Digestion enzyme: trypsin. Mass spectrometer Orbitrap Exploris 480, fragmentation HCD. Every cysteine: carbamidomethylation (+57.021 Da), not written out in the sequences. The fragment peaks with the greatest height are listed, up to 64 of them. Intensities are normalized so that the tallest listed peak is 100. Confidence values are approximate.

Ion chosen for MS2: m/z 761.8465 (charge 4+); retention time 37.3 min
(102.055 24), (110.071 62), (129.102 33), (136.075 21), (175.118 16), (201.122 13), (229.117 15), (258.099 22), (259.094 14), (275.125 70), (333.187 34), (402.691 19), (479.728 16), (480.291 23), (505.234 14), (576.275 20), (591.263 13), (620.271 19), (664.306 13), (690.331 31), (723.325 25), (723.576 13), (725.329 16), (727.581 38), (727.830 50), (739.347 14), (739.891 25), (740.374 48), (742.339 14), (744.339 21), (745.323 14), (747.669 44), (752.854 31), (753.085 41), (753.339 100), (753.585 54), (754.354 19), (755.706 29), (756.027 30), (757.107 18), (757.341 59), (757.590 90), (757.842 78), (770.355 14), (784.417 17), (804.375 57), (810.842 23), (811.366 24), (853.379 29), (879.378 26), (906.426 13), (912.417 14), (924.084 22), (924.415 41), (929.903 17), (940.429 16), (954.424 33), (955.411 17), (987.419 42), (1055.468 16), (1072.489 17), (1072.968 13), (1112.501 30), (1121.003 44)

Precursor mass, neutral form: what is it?
Result 3043.357 Da; calc: (m/z − 1.00728) × 4.

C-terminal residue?
R, arginine.

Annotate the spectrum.
y15^2 753.34
precursor-17^4 757.59
precursor-17^4 M+1 757.84
b2 275.13
imm(H) 110.07
precursor-18^4 757.34
b8 804.38
y29^4 M+1 727.83
y22^3 747.67
y22^2 1121.00
y19^2 987.42
y28^3 M+1 924.42
y29^4 727.58
y3 333.19
y10 954.42
b7 690.33
y12 1112.50
y9 853.38
y17^2 879.38
y16^2 810.84
y28^3 924.08
y15-18^2 744.34
imm(Y) 136.08
y6 576.28
b8^2 402.69
y18^3 620.27
y18^2 929.90
y1 175.12
y11 1055.47
b10^2 479.73
b10-18 940.43
internal ID 229.12
y7 739.35
b15^2 770.36
y5 505.23
b6 591.26
internal ID-28 201.12

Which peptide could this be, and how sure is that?
HHGTTGVNPGIDTHN[Deamidated]QQHGTTGGYAGDTGR (prob. 90%)